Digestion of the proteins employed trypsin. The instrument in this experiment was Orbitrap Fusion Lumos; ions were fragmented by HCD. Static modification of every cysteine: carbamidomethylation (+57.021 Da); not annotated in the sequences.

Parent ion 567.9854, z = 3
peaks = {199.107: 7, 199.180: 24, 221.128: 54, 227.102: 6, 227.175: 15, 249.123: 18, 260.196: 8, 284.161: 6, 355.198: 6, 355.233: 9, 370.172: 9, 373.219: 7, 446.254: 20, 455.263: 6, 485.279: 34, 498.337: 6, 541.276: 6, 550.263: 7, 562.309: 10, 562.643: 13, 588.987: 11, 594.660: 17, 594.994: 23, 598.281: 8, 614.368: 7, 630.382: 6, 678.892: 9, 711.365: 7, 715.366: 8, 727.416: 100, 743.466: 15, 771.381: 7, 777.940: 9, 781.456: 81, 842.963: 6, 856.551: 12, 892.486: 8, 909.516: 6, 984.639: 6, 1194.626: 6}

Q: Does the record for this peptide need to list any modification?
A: None.

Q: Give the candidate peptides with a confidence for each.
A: FTPENEKIIEQILK - high

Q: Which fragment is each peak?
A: 199.11 = internal TP, 221.13 = a2, 227.10 = internal PE, 249.12 = b2, 260.20 = y2, 485.28 = y12^3+, 562.31 = precursor-17^3+, 562.64 = precursor-17^3+ iso1, 598.28 = internal PENEK, 614.37 = y10^2+, 630.38 = y5, 678.89 = y11^2+, 711.37 = internal PENEKI, 727.42 = y12^2+, 743.47 = y6, 777.94 = y13^2+, 856.55 = y7, 984.64 = y8
Probable co-eluting peptide: LLQPGEIRLP (2+), giving 227.18 = b2, 355.23 = b3, 498.34 = y4, 781.46 = y7, 909.52 = y8